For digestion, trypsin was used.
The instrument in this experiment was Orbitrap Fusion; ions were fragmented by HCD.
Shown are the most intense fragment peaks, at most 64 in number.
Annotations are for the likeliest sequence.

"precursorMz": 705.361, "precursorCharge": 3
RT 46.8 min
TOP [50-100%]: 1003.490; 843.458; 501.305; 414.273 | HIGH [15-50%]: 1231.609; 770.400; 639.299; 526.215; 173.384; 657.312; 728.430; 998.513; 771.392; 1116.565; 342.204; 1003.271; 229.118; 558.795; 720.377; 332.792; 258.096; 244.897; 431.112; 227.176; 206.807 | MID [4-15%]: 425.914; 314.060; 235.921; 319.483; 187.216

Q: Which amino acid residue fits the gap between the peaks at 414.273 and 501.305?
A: The two peaks differ by 87.032; this matches serine (S), residue mass 87.032.

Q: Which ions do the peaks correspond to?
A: 227.176 int(LL), 229.118 int(DL), 342.204 int(LDL), 414.273 y4, 501.305 y5, 526.215 b5-H2O, 558.795 y10 2+, 639.299 b6-H2O, 657.312 b6, 720.377 y13-H2O 2+, 728.430 y7, 770.400 b7, 843.458 y8, 998.513 b9, 1003.490 y9, 1116.565 y10, 1231.609 y11

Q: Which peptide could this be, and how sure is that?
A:
1. EADLDLLLDLC[+57.0215]DNISPGIK, probability 0.99

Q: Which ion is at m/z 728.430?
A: m/z 728.430 = y7; the last 7 residues (NISPGIK), charge 1+.

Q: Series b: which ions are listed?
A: b6, b7 and b9.